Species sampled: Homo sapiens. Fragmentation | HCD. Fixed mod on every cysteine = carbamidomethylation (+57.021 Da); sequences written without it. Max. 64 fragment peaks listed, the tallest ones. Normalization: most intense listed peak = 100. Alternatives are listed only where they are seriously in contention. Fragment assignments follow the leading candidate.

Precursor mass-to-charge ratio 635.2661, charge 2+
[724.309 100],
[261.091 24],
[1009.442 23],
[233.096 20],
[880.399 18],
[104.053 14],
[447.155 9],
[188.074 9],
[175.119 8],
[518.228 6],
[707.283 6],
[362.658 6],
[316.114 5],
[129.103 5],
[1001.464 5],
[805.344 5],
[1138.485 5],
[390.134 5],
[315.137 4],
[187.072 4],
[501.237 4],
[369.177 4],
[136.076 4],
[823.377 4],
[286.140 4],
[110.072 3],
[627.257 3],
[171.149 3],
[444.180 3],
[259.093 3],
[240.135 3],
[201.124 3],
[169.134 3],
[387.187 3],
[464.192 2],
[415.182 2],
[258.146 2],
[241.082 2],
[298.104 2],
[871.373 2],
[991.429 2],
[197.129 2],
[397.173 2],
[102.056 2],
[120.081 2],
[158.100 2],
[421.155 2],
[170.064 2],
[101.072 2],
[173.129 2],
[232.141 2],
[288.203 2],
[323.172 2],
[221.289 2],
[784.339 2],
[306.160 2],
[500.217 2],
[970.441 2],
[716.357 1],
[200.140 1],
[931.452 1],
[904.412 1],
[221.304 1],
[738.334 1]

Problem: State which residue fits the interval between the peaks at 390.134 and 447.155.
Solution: Gap of 57.021 observed, consistent with residue mass 57.021 for glycine (G).

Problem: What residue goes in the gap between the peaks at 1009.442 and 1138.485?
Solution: For a gap of 129.043, the match is glutamate (E), with residue mass 129.043.

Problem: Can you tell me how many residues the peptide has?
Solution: 10 residues in total.

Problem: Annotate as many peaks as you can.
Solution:
175.119  y1
464.192  y3
627.257  y4
724.309  y5
362.658  y5(2+)
823.377  y6
880.399  y7
1009.442  y8
1138.485  y9
261.091  b2
390.134  b3
447.155  b4
707.283  y5-17
991.429  y8-18
233.096  a2
169.134  int VP-28
187.072  int EG
197.129  int VP
241.082  int EE-18
259.093  int EE
286.140  int EGV
298.104  int EEG-18
316.114  int EEG
415.182  int EEGV
421.155  int PYC
102.056  imm. E
104.053  imm. M
136.076  imm. Y

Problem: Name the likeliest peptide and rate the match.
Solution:
* MEEGVPYCER	confident, 99%

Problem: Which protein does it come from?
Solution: PDZ and LIM domain protein 7 (PDLIM7, Q9NR12), residues 381 to 390.

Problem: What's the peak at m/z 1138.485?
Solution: m/z 1138.485 is identified as y9, representing the last 9 residues (EEGVPYCER), charge 1+.

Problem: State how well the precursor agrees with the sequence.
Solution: The error is +0.9 ppm, given a calculated m/z of 635.2656.

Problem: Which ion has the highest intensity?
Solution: For m/z 724.309, the assignment is y5: the last 5 residues (PYCER), charge 1+.